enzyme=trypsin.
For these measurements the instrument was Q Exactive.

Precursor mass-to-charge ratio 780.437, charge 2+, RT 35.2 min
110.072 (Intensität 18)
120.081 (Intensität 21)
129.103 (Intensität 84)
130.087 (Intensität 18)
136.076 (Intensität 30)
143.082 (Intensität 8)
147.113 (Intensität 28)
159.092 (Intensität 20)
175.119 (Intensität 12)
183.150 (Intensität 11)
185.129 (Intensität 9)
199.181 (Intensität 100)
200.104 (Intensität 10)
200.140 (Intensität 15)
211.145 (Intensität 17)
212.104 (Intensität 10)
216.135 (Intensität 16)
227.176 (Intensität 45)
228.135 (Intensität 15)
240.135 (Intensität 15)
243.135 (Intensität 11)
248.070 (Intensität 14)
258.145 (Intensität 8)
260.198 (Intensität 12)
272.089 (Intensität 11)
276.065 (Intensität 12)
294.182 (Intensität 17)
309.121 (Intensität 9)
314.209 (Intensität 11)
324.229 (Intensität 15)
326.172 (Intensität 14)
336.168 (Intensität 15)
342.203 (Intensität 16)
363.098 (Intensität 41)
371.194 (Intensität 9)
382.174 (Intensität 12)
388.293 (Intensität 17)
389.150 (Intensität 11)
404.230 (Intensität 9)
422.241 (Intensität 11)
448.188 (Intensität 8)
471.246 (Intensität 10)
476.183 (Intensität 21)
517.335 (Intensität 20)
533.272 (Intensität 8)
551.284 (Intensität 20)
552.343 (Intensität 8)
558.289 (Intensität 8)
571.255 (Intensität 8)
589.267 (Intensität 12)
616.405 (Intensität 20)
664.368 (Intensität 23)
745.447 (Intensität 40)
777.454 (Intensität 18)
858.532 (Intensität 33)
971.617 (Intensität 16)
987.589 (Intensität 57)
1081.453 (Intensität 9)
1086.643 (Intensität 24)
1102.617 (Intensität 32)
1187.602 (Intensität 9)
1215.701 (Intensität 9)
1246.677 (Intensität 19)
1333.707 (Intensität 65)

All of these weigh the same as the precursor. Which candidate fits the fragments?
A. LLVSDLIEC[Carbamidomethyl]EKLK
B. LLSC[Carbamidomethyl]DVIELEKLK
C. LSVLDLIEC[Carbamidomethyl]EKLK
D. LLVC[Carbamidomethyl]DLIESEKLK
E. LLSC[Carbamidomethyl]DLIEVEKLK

Candidate E: LLSC[Carbamidomethyl]DLIEVEKLK. The matched b and y ions number 6 for A, 11 for B, 4 for C, 6 for D and 14 for E.

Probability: 99%
Assignments:
y1-H2O	129.103
y1-NH3	130.087
y1	147.113
a2	199.181
b2	227.176
y2	260.198
b3	314.209
int DLI	342.203
int SC[Carbamidomethyl]D	363.098
y3	388.293
int C[Carbamidomethyl]DL	389.150
int DLIE	471.246
int LSC[Carbamidomethyl]D	476.183
y4	517.335
b5-H2O	571.255
b5	589.267
y5	616.405
y6	745.447
y7	858.532
y8	971.617
y9	1086.643
y10	1246.677
y11	1333.707